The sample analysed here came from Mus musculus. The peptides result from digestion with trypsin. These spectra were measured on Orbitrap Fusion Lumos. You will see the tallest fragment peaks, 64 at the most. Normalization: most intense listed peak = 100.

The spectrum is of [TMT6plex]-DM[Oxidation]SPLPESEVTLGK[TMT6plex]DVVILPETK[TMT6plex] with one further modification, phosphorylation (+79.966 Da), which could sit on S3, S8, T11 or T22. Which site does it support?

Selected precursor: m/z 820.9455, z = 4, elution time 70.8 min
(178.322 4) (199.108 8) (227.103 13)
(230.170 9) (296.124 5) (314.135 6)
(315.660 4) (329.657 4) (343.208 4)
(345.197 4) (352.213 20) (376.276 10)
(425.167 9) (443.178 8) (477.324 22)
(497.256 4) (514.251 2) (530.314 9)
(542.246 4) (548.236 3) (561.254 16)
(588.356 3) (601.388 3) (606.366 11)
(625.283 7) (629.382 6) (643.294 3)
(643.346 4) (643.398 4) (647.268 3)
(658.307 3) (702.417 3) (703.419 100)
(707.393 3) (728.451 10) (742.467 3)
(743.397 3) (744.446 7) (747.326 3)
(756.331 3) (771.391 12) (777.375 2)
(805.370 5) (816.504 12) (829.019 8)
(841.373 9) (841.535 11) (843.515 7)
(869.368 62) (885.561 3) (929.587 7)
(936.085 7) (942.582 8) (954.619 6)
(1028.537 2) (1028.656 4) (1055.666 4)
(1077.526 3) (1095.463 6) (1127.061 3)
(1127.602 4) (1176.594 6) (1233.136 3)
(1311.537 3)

With the modification on S3 there is a fit to b5 at 869.368 and b7 at 1095.463; with it on S8 there is not. Judged by b5 at 869.368, y13(2+) at 936.085 and b7 at 1095.463, the fit is to S3 and not to T11. y2 at 477.324, y4 at 703.419 and b5 at 869.368 can be matched with the modification on S3, but not with it on T22. S3 is the site: [TMT6plex]-DM[Oxidation]S[Phospho]PLPESEVTLGK[TMT6plex]DVVILPETK[TMT6plex].

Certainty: very high, 99%
Marked peaks: internal PE-28 (199.108); internal PE (227.103); tag ion (230.170); internal PES-18 (296.124); internal PES (314.135); y4-18(2+) (343.208); b1 (345.197); y4(2+) (352.213); y1 (376.276); internal PESE (443.178); y2 (477.324); internal GK[TMT6plex]D (530.314); internal PESEV (542.246); b3-98 (561.254); y3-18 (588.356); y3 (606.366); internal GK[TMT6plex]DV (629.382); internal PESEVT (643.294); internal LGK[TMT6plex]D (643.398); b4-98 (658.307); y4 (703.419); b5-98 (771.391); b5-64 (805.370); y5 (816.504); y11(2+) (829.019); a5 (841.373); b5 (869.368); y12(2+) (885.561); y6 (929.587); y13(2+) (936.085); b15-98(2+) (1028.537); y7 (1028.656); b15(2+) (1077.526); b7 (1095.463); b16(2+) (1127.061); b17-98(2+) (1127.602); b17(2+) (1176.594); b18(2+) (1233.136); b9 (1311.537)